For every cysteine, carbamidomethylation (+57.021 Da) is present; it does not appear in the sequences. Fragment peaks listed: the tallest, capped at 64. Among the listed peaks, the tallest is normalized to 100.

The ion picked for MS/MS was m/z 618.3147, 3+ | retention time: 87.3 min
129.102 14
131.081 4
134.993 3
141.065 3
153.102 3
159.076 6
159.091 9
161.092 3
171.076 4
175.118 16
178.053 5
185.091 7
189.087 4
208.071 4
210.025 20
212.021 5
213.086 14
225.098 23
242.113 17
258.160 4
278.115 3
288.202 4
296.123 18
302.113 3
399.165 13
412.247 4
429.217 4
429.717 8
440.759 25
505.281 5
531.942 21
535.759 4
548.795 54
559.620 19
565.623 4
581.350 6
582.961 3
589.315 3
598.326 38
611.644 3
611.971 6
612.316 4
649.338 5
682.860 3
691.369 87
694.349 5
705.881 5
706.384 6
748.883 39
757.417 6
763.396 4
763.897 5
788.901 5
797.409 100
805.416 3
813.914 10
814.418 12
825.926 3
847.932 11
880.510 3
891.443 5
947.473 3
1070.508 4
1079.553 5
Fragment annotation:
- y1, 175.118
- y7^2, 412.247
- y8, 880.510
- y8^2, 440.759
- y9^2, 505.281
- y10^2, 548.795
- y11^2, 598.326
- y12^2, 691.369
- y13^2, 748.883
- y14^2, 797.409
- y14^3, 531.942
- y15^2, 847.932
- y15^3, 565.623
- y16^2, 891.443
- b2, 159.076
- y5-NH3, 581.350
- y10-NH3, 1079.553
- y12-NH3^2, 682.860
- y14-NH3^2, 788.901
- b2-H2O, 141.065
- b3-H2O, 242.113
- a2, 131.081
- p-H2O^3, 612.316
- internal ST-CO, 161.092
- internal ST-H2O, 171.076
- internal PD-CO, 185.091
- internal ST, 189.087
- internal PD, 213.086
- internal DW, 302.113
- internal PDW, 399.165
- immonium W, 159.091
Top hit: ASTPDWVSEGPQPGLRR
P(correct): 0.99
Molecular formula: C80H125N25O26; Bond coverage: 11 of 16; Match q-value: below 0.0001; Protein: Mitotic interactor and substrate of PLK1 (MISP, Q8IVT2); Location: 375-391; Protein's organism: Homo sapiens; Neutral mass: 1851.922 Da; Order taken from the database: P11-R16

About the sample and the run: The study's record names Homo sapiens and Mus musculus. Digestion protease: trypsin. The instrument was Q Exactive.